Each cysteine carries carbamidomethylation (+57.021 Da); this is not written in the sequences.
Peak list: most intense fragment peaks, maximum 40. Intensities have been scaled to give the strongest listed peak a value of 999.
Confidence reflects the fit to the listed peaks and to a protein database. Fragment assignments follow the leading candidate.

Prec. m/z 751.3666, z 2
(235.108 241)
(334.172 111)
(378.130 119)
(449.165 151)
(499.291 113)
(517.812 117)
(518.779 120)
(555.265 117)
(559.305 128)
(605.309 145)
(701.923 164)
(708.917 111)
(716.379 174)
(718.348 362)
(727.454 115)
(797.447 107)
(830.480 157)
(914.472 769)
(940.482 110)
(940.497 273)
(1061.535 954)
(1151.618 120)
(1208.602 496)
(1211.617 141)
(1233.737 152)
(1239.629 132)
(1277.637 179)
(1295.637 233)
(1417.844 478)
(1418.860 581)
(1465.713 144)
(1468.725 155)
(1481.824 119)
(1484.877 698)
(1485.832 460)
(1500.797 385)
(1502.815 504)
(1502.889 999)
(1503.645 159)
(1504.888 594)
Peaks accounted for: 235.108 (a2) | 378.130 (b3) | 449.165 (b4) | 518.779 (y9-NH3^2) | 718.348 (b6) | 914.472 (b8) | 940.482 (y8) | 1061.535 (b9) | 1208.602 (b10) | 1239.629 (y11) | 1295.637 (b11)
Peptide: DFDAIRPVFFSTS
Assignment confidence: 99%
Modified residues: none
Elemental formula: C70H100N16O21
Precursor mass error: -4.2 ppm
Bond coverage: 9 of 12
Source protein: Aspartate-semialdehyde dehydrogenase (asd, P0A9R0)
Residues: 26-38
Protein's organism: Escherichia coli
Measured neutral mass: 1500.719 Da
Specificity: one end was not made by the enzyme
Residues whose order the peaks leave open: D1-F2, P7-V8, T12-S13

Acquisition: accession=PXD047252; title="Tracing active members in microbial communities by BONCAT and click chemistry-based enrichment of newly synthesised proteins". The study's record names Saccharomyces cerevisiae and Escherichia coli str. K-12 substr. W3110. For digestion, trypsin was used. Mass spectrometer: Bruker Daltonics timsTOF series.